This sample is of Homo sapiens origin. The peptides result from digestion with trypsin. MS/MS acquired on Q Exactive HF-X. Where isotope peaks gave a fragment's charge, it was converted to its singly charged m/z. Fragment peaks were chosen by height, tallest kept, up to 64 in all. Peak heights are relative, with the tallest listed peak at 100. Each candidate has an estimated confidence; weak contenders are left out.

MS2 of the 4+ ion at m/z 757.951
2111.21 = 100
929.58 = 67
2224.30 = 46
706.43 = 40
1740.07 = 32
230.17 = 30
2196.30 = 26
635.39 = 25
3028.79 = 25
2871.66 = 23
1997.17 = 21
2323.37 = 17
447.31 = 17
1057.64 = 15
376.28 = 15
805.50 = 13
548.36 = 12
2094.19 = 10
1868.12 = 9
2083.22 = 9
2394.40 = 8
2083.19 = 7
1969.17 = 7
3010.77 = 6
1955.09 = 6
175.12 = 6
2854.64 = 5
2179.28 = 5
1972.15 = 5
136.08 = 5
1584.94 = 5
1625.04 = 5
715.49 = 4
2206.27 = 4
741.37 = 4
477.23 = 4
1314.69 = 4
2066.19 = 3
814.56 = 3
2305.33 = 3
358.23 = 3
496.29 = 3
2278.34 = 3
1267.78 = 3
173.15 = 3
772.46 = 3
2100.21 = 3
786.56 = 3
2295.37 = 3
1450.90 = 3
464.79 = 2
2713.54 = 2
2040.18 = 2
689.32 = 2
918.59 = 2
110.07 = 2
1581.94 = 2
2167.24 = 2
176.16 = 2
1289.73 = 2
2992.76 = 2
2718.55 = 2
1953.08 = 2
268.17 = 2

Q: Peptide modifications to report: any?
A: Yes, report a TMT 6/10/11-plex tag on the N-terminus, a TMT 6/10/11-plex tag on K2, a TMT 6/10/11-plex tag on K8 and a TMT 6/10/11-plex tag on K19.

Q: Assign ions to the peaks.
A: b12 = 2111.21 | b4 = 929.58 | b13 = 2224.30 | y5 = 706.43 | b9 = 1740.07 | whole tag = 230.17 | a13 = 2196.30 | y4 = 635.39 | precursor = 3028.79 | b11 = 1997.17 | b14 = 2323.37 | y2 = 447.31 | b5 = 1057.64 | y1 = 376.28 | y6 = 805.50 | y3 = 548.36 | b12-NH3 = 2094.19 | b10 = 1868.12 | a12 = 2083.22 | b15 = 2394.40 | y15-NH3 = 2083.19 | a11 = 1969.17 | y14 = 1972.15 | b8 = 1625.04 | b2 = 715.49 | b13-H2O = 2206.27 | b3 = 814.56 | b1 = 358.23 | b7 = 1267.78 | y15 = 2100.21 | a3 = 786.56 | a14 = 2295.37 | y7 = 918.59 | y10 = 1289.73

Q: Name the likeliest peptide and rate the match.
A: [TMT6plex]-QK[TMT6plex]VDQPLK[TMT6plex]DQENLVASTAK[TMT6plex] (firm)

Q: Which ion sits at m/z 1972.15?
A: The signal at m/z 1972.15 is annotated y14: the last 14 residues (PLKDQENLVASTAK), charge 1+.

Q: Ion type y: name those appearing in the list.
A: y1, y2, y3, y4, y5, y6, y7, y10, y14 and y15.

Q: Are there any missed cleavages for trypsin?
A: Cleavage was missed after K2 and K8, for a total of 2.